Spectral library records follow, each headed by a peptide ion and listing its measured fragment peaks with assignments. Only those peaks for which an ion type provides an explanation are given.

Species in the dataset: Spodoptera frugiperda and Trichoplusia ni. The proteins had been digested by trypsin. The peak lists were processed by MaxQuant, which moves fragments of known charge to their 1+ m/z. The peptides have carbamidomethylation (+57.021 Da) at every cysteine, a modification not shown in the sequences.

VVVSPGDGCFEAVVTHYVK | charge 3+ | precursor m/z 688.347
1) 120.081 0.02 = immonium F
2) 133.044 0.01 = immonium C(cam)
3) 147.113 0.04 = y1
4) 159.113 0.02 = internal-VS-CO
5) 171.149 0.37 = a2
6) 173.128 0.04 = internal-VT-CO
7) 187.108 0.05 = internal-VS
8) 199.145 0.30 = b2
9) 201.122 0.01 = internal-VT
10) 246.181 0.02 = y2
11) 268.165 0.01 = internal-VVS-H2O
12) 270.109 0.05 = internal-PGD
13) 286.175 0.02 = internal-VVS
14) 298.215 0.04 = b3
15) 327.132 0.01 = internal-PGDG
16) 357.139 0.01 = internal-SPGD
17) 409.246 0.07 = y3
18) 487.163 0.02 = internal-PGDGC
19) 546.309 0.04 = y4
20) 647.349 0.08 = y5
21) 705.344 0.02 = y12^2
22) 746.422 0.12 = y6
23) 845.488 0.06 = y7
24) 874.401 0.02 = y16-H2O^2
25) 916.529 0.12 = y8
26) 1045.566 0.10 = y9
27) 1192.629 0.05 = y10
28) 1409.696 0.04 = y12
29) 1581.712 0.03 = y14
30) 1678.794 1.00 = y15
31) 1765.816 0.27 = y16
Match confidence: 0.99

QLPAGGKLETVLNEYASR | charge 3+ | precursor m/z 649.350
1) 129.066 0.03 = internal-AG
2) 136.075 0.04 = immonium Y
3) 141.102 0.02 = internal-PA-CO
4) 169.097 0.01 = internal-PA
5) 175.119 0.05 = y1
6) 186.124 0.02 = internal-GK
7) 201.124 0.03 = internal-TV
8) 214.155 0.29 = a2
9) 224.139 0.07 = b2-H2O
10) 225.122 0.01 = b2-NH3
11) 242.150 0.09 = b2
12) 243.146 0.02 = internal-GGK
13) 244.094 0.03 = internal-NE
14) 283.141 0.03 = internal-PAGG
15) 333.188 0.02 = y3
16) 357.179 0.06 = internal-LNE
17) 411.236 0.07 = internal-PAGGK
18) 496.250 0.11 = y4
19) 524.322 0.05 = internal-PAGGKL
20) 625.297 0.05 = y5
21) 722.318 0.02 = y6-NH3
22) 739.337 0.26 = y6
23) 768.912 0.04 = y14^2
24) 852.422 0.16 = y7
25) 951.491 0.11 = y8
26) 1052.542 0.18 = y9
27) 1164.565 0.01 = y10-NH3
28) 1181.580 0.25 = y10
29) 1294.672 0.11 = y11
30) 1607.842 0.08 = y15
31) 1686.878 0.10 = y16-H2O
32) 1704.891 1.00 = y16
Match confidence: 0.99

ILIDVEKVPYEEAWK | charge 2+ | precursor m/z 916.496
1) 129.102 0.05 = y1-H2O
2) 147.112 0.07 = y1
3) 159.092 0.19 = immonium W
4) 199.180 0.30 = a2
5) 227.176 0.33 = b2
6) 229.119 0.03 = internal-ID
7) 328.188 0.10 = internal-IDV
8) 333.193 0.15 = y2
9) 342.202 0.14 = internal-LID
10) 404.232 0.04 = y3
11) 441.275 0.13 = internal-LIDV
12) 455.287 0.15 = b4
13) 457.232 0.06 = internal-IDVE
14) 662.317 0.05 = y5
15) 803.415 0.13 = y13^2
16) 910.562 0.23 = b8
17) 922.435 1.00 = y7
18) 1021.502 0.22 = y8
19) 1149.596 0.11 = y9
20) 1278.638 0.16 = y10
21) 1492.740 0.12 = y12
Match confidence: 0.99

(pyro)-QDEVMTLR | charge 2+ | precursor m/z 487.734
1) 175.119 0.50 = y1
2) 199.071 0.08 = a2
3) 227.067 0.09 = b2
4) 288.203 0.06 = y2
5) 328.118 0.06 = a3
6) 356.112 0.27 = b3
7) 389.251 0.38 = y3
8) 520.292 1.00 = y4
9) 619.361 0.09 = y5
Match confidence: 0.99

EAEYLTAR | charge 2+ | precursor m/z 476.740
1) 136.076 0.83 = immonium Y
2) 173.093 0.40 = a2
3) 175.119 0.31 = y1
4) 183.077 0.41 = b2-H2O
5) 201.087 0.18 = b2
6) 246.157 0.14 = y2
7) 249.160 0.18 = internal-YL-CO
8) 277.155 0.06 = internal-YL
9) 312.119 0.16 = b3-H2O
10) 347.204 1.00 = y3
11) 460.289 0.89 = y4
12) 623.349 1.00 = y5
13) 734.383 0.08 = y6-H2O
14) 752.393 0.47 = y6
15) 823.430 0.06 = y7
Match confidence: 0.99